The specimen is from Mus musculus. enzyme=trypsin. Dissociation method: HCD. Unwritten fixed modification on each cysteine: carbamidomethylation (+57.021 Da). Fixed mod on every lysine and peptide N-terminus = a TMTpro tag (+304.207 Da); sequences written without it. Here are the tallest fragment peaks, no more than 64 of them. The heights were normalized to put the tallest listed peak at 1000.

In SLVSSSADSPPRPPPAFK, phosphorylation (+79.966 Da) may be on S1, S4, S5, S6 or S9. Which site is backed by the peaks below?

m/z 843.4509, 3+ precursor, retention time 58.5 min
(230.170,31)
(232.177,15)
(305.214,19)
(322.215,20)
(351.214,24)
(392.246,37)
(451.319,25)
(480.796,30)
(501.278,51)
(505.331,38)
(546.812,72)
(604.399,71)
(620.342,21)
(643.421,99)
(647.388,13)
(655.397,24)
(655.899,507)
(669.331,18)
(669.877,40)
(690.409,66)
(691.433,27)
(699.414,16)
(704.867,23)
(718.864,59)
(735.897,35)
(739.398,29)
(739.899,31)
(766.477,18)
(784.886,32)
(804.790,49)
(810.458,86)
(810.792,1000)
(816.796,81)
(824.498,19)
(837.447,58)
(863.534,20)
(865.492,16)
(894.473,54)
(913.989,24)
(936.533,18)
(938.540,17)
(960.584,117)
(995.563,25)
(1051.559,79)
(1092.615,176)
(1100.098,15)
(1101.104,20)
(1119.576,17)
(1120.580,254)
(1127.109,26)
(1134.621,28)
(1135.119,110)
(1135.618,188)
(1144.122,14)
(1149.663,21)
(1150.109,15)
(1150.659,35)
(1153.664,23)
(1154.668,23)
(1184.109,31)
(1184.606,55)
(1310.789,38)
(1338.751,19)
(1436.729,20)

Judged by y10++ at 739.398, b7 at 936.533 and b8 at 1051.559, the fit is to S9 and not to S6. There is a fit between y10++ at 739.398, b7 at 936.533 and b8 at 1051.559 and S9, and none between y10++ at 739.398, b7 at 936.533 and b8 at 1051.559 and S5. It is S9, and not S4, that fits b4 at 691.433, y10++ at 739.398 and b8 at 1051.559. Modified at S9: SLVSSSADS(ph)PPRPPPAFK.

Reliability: 0.99
Marked peaks: 305.21 -> whole tag, 351.21 -> internal PPR, 392.25 -> b1, 451.32 -> y1, 480.80 -> y6++, 505.33 -> b2, 604.40 -> b3, 647.39 -> y9-NH3++, 655.90 -> y9++, 690.41 -> y10-H3PO4++, 691.43 -> b4, 735.90 -> b12-H3PO4++, 739.40 -> y10++, 739.90 -> y10++ isotope, 766.48 -> y4, 784.89 -> b12++, 810.79 -> precursor-H3PO4+++, 837.45 -> precursor-H2O+++, 863.53 -> y5, 865.49 -> b6, 913.99 -> y15-H3PO4++, 936.53 -> b7, 960.58 -> y6, 1051.56 -> b8, 1120.58 -> b9-H3PO4, 1310.79 -> y9